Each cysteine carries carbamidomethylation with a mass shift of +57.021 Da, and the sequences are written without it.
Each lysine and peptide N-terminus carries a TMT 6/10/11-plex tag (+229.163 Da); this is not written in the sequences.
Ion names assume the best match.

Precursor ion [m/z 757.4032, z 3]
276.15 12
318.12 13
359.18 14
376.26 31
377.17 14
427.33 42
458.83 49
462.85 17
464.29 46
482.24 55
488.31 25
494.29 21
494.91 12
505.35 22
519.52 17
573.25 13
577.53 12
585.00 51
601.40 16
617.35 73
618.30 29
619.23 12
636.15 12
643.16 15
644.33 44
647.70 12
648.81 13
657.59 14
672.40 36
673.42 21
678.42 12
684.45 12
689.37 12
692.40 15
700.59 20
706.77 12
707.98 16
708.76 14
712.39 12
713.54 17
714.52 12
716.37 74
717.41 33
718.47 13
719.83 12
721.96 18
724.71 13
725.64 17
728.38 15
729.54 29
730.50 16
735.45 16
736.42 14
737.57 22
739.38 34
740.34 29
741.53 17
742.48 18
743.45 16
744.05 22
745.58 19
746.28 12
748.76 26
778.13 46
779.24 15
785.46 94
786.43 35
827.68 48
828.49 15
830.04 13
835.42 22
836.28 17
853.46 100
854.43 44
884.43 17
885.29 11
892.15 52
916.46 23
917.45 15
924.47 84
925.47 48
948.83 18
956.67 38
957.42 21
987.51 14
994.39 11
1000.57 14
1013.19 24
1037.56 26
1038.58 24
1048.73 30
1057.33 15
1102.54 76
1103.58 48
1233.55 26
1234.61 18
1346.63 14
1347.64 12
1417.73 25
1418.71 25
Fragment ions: y3 359.18 | y4 488.31 | y5 617.35 | y6 716.37 | y7 853.46 | y7(2+) 427.33 | y8 924.47 | y8(2+) 462.85 | y9 1037.56 | y9(2+) 519.52 | y10(2+) 585.00 | b3 601.40 | b4 672.40 | b5 785.46 | b6 916.46 | b7 987.51 | b8 1102.54 | b9 1233.55 | b10 1346.63 | b11 1417.73 | b12(2+) 778.13 | b13(2+) 827.68 | b14(2+) 892.15 | b15(2+) 956.67 | b16(2+) 1013.19 | b17(2+) 1048.73 | y15(2+) or y7-H2O 835.42 | y5 13C 618.30 | b4 13C 673.42 | y6 13C 717.41 | b5 13C 786.43 | y7 13C 854.43 | b6 13C 917.45 | y8 13C 925.47 | b8 13C 1103.58 | b9 13C 1234.61 | b10 13C 1347.64 | b11 13C 1418.71
Best match: LEEALMADMLAHVEELAR
Probability: 99%
Molecular formula: C95[13C]4H165N24[15N]O31S2; Calculated monoisotopic mass: 2269.1649 Da; Share of listed intensity explained: 56%; Cleavages seen: 15 of 17; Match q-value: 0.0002; Order not fixed by the main ion series: L1-E3

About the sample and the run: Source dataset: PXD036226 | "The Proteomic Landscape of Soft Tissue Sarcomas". Organism: Homo sapiens. Recorded for this sample: material: formalin-fixed paraffin-embedded tumour tissue; clinical group: soft tissue sarcoma; mixed: 10 sarcoma patient samples plus pooled reference; fraction: high-pH fraction 05. Protein cleavage by trypsin. Fragmentation: CID; instrument: Orbitrap Fusion Lumos. Fragment masses are of low resolution, good to about 0.5 m/z.